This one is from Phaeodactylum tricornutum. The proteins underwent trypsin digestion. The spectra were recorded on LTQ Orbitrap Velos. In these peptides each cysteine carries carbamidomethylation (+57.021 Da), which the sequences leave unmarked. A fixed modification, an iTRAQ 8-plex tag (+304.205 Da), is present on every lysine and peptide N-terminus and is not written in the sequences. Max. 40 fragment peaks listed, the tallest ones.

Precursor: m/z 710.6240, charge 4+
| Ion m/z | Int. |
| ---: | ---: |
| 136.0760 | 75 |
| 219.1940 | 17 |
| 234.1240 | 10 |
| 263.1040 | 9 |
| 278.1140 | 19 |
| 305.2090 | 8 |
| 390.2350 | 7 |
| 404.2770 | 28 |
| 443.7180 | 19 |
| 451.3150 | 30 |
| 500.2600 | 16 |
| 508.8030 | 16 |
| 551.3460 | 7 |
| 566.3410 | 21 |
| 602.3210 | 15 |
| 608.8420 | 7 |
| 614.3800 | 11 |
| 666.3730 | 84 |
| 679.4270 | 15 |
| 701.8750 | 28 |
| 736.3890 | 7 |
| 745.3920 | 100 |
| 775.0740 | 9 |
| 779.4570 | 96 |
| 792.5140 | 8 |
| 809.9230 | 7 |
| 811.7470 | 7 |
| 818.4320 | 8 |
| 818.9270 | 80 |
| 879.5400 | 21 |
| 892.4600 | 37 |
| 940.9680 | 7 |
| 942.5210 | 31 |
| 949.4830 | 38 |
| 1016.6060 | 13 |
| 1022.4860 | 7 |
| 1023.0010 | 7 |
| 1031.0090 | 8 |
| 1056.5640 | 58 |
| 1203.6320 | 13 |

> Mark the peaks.
136.08 (Y immonium) | 263.10 (internal FD) | 278.11 (internal YN) | 305.21 (cleaved tag) | 404.28 (b1) | 451.32 (y1) | 508.80 (y6++) | 551.35 (b2) | 566.34 (y2) | 608.84 (y8++) | 666.37 (b3) | 679.43 (y3) | 701.88 (y10++) | 736.39 (y11-H2O++) | 745.39 (y11++) | 779.46 (b4) | 792.51 (y4) | 809.92 (y12-H2O++) | 818.93 (y12++) | 879.54 (y5) | 892.46 (y13++) | 940.97 (y14-NH3++) | 942.52 (b5) | 949.48 (y14++) | 1016.61 (y6) | 1022.49 (y15-NH3++) | 1031.01 (y15++) | 1056.56 (b6) | 1203.63 (b7)

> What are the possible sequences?
VFDIYNFFSADEAHSLIDK (99%)

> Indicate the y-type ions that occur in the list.
y1, y2, y3, y4, y5, y6, y8, y10, y11, y12, y13, y14 and y15.

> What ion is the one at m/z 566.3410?
Assignment for m/z 566.3410: y2, i.e. the last 2 residues (DK), charge 1+.

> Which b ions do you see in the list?
b1, b2, b3, b4, b5, b6 and b7.